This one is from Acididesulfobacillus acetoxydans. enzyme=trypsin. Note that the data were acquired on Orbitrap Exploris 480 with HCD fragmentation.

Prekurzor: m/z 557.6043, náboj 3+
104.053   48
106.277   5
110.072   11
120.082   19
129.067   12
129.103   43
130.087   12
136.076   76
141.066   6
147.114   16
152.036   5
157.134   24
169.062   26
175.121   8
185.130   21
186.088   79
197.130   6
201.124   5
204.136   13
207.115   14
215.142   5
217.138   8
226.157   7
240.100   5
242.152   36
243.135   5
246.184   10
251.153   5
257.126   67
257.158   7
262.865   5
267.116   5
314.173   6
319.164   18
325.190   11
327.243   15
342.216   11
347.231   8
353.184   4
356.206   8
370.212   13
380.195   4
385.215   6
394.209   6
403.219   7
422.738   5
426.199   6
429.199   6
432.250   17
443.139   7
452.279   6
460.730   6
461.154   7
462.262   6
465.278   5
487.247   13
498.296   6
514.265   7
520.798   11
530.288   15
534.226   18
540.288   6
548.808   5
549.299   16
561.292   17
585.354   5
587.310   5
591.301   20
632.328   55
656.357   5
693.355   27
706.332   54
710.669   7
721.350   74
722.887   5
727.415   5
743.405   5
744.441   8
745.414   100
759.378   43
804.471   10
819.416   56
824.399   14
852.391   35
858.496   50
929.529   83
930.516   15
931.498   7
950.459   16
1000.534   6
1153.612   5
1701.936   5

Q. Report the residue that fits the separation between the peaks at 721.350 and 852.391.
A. The gap comes to 131.041. The residue that fits is methionine (M), residue mass 131.040.

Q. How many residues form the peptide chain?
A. It contains 14 residues.

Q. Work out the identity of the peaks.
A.
* 147.11 = y_1
* 246.18 = y_2
* 347.23 = y_3
* 462.26 = y_4
* 591.30 = y_5
* 706.33 = y_6
* 819.42 = y_7
* 950.46 = y_8
* 356.21 = b_3
* 487.25 = b_4
* 721.35 = b_6
* 852.39 = b_7
* 129.10 = y_1-H2O
* 130.09 = y_1-NH3
* 693.36 = a_6
* 824.40 = a_7
* 461.15 = internal DEDT
* 104.05 = immonium M
* 136.08 = immonium Y

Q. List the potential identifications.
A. RQAMAYMLDEDTVK
Match probability: 99%
Likely co-fragmented peptide: GQAIIAEIDGK, 2+, precursor 557.81. Ions: b_2 186.09, y_2 204.14, b_3 257.13, y_3 319.16, b_4 370.21, y_4 432.25, y_5 561.29, y_6 632.33, y_7 745.41, y_8 858.50